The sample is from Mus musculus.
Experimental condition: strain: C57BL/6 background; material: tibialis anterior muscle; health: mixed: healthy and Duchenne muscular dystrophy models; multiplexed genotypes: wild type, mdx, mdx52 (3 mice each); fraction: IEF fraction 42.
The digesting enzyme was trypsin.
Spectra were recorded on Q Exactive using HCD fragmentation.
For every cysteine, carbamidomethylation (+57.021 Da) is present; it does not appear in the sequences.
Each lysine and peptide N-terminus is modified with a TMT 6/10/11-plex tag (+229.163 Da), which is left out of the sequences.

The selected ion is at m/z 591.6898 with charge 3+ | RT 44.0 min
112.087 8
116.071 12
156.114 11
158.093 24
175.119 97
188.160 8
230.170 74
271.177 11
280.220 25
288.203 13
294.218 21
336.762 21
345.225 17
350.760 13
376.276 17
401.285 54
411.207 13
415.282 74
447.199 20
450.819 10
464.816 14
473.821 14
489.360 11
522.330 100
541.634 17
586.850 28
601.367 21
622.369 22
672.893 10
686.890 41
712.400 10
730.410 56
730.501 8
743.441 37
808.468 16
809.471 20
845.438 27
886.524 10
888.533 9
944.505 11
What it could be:
#1 KLEVN(deam)EAELLR | 0.99
Elemental formula: C73[13C]8H139N17[15N]2O24
Theoretical neutral mass: 1772.0449 Da
Backbone bonds with an ion: 10 of 10
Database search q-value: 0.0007
From protein: Caveolae-associated protein 1 (Cavin1, O54724)
Protein positions: 139-149
Peaks accounted for:
112.087: immonium R-NH3
158.093: y(1)-NH3
175.119: y(1)
230.170: tag ion
271.177: y(2)-NH3
288.203: y(2)
294.218: b(1)^2
350.760: b(2)^2
401.285: y(3)
415.282: b(3)^2
464.816: b(4)^2
522.330: b(5)^2
586.850: b(6)^2
601.367: y(5)
622.369: b(7)^2
686.890: b(8)^2
712.400: y(6)-H2O
730.410: y(6)
845.438: y(7)
944.505: y(8)